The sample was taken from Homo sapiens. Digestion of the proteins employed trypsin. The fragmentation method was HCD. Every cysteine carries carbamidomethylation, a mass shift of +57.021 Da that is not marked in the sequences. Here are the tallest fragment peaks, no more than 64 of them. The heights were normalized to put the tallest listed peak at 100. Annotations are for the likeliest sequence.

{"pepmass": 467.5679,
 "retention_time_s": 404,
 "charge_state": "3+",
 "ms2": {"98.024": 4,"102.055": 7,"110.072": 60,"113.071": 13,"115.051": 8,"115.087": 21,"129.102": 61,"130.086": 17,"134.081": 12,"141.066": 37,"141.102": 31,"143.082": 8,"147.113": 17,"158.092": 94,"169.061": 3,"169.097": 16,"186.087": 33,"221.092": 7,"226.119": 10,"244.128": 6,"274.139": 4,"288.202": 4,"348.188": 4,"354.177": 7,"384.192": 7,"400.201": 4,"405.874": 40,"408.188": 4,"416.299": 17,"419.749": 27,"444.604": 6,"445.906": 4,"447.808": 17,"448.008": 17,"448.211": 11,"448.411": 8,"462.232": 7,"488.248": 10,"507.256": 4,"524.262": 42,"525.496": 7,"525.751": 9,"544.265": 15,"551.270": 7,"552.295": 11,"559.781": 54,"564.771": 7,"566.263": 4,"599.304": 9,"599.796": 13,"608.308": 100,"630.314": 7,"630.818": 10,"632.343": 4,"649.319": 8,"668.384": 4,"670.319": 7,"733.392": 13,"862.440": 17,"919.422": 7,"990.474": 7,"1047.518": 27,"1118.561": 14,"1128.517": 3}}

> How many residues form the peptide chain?
Number of residues: 14.

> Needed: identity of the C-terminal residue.
Lysine, K.

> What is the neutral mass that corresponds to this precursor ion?
It is 1399.682 Da, since (m/z − 1.00728) × 3 gives that value.

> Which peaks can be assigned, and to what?
y12++	608.308
a2	158.092
y1-H2O	129.102
y11++	559.781
y10++	524.262
y12+++	405.874
b2	186.087
int. AP-CO	141.102
y10	1047.518
y1	147.113
y1-NH3	130.086
y8	862.440
int. AP	169.097
y11	1118.561
y7	733.392
y12-NH3++	599.796
int. PAG	226.119
y12-H2O++	599.304
int. GG	115.051
y11-NH3++	551.270
b4	354.177
Imm-E	102.055
y4	348.188
y3-NH3	274.139
y6	632.343
b2-NH3	169.061

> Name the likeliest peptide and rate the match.
NAPAGQETQRGGSK (near certain, 99%)